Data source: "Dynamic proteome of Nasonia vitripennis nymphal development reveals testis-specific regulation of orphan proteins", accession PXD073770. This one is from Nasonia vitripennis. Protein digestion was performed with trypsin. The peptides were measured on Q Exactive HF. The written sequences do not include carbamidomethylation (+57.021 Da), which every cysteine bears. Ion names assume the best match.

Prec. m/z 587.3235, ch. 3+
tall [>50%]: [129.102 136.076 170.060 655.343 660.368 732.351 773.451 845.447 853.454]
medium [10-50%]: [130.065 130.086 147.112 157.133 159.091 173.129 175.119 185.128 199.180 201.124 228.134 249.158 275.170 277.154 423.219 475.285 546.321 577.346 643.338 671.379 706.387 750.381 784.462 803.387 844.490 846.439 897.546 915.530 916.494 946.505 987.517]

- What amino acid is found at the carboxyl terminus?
  Lysine, symbol K.

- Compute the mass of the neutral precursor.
  It comes to 1758.949 Da, via (m/z − 1.00728) × 3.

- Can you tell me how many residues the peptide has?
  18 residues long.

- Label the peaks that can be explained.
  m/z 129.102: y1-H2O
m/z 130.086: y1-NH3
m/z 147.112: y1
m/z 275.170: y2
m/z 423.219: b9^2
m/z 475.285: y4
m/z 546.321: y5
m/z 643.338: b14^2
m/z 660.368: y6
m/z 732.351: b8
m/z 773.451: y7
m/z 844.490: y8
m/z 845.447: b9
m/z 915.530: y9
m/z 987.517: b11

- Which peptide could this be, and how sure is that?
  1. SSGAKDSVLAAINASLQK	firm, 99%

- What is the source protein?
  Uncharacterized protein (100680151, A0A7M7GKQ9), residues 135 to 152.

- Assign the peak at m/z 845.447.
  m/z 845.447 is identified as b9, representing the first 9 residues (SSGAKDSVL), charge 1+.

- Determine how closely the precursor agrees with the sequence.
  Calculated m/z: 587.3231; error: +0.6 ppm.